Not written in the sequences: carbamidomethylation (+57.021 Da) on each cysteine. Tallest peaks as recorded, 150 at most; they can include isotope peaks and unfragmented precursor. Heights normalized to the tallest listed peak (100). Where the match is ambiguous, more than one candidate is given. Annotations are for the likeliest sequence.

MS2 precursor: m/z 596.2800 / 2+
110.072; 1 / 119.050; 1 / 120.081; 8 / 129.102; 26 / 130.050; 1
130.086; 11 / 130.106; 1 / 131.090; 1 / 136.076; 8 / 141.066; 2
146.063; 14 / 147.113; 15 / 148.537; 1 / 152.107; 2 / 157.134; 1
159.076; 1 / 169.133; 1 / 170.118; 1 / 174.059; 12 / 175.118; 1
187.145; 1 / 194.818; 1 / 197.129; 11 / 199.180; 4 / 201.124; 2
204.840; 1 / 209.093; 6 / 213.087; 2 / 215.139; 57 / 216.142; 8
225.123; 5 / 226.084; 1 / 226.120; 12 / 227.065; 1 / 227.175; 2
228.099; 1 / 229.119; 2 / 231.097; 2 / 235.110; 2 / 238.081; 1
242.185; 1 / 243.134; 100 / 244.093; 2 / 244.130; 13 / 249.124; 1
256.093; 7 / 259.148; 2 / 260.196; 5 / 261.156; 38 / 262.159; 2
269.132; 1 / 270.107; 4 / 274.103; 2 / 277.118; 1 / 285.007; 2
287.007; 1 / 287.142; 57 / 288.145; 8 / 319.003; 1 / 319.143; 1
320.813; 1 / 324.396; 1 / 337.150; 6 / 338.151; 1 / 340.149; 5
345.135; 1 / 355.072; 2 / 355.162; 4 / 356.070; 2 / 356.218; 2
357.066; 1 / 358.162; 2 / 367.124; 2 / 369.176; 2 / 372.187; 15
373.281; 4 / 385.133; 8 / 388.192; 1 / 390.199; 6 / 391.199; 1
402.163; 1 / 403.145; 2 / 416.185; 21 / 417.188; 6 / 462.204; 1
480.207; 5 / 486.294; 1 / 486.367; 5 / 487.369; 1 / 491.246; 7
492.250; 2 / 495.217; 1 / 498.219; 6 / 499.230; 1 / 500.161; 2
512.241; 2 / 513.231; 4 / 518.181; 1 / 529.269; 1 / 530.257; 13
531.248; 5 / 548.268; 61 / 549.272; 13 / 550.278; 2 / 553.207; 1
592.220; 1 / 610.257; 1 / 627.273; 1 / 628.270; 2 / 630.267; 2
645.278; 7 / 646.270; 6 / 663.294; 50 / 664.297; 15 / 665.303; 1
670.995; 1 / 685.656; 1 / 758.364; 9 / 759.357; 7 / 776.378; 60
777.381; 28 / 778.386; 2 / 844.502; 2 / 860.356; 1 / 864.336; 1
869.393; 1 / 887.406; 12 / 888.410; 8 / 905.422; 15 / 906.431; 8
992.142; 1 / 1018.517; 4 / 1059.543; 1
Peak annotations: 147.11 y1 +K, 261.16 y2 +N, 390.20 y3 +E, 491.25 y4 +T, 548.27 y5 +G, 663.29 y6 +D, 776.38 y7 +L, 905.42 y8 +E, 174.06 b1 +[+42.0106]-M, 287.14 b2 +I, 416.19 b3 +E, 529.27 b4 +L, 129.10 y1-H2O, 130.09 y1-NH3, 244.13 y2-NH3, 372.19 y3-H2O, 530.26 y5-H2O, 645.28 y6-H2O, 646.27 y6-NH3, 758.36 y7-H2O, 759.36 y7-NH3, 887.41 y8-H2O, 269.13 b2-H2O, 146.06 a1, 259.15 a2, 388.19 a3, 141.07 internal GT-H2O, 159.08 internal GT, 201.12 internal LD-CO, 213.09 internal TE-H2O, 215.14 internal IE-CO, 225.12 internal IE-H2O, 226.08 internal EN-H2O, 229.12 internal LD, 231.10 internal TE, 243.13 internal IE, 244.09 internal EN, 256.09 internal DGT-H2O, 274.10 internal DGT, 340.15 internal ELD-H2O, 356.22 internal IEL, 358.16 internal ELD, 402.16 internal GTEN, 403.15 internal DGTE, 130.11 y1-H2O iso1, 131.09 y1-NH3 iso1, 216.14 internal IE-CO iso1, 262.16 y2 iso1, 288.15 b2 iso1, 391.20 y3 iso1, 417.19 b3 iso1, 492.25 y4 iso1, 549.27 y5 iso1, 550.28 y5 iso2, 664.30 y6 iso1, 665.30 y6 iso2, 777.38 y7 iso1, 778.39 y7 iso2, 888.41 y8-H2O iso1, 906.43 y8 iso1
Leading candidate: [+42.0106]-MIELDGTENK
Conf.: 50%
Close rivals: [+42.0106]-MLELDGTENK 50%
The sequence fits with Ile and with Leu.
Neutral mass: 1190.545 Da

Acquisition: The sample analysed here came from Homo sapiens. Fragmentation mode: HCD.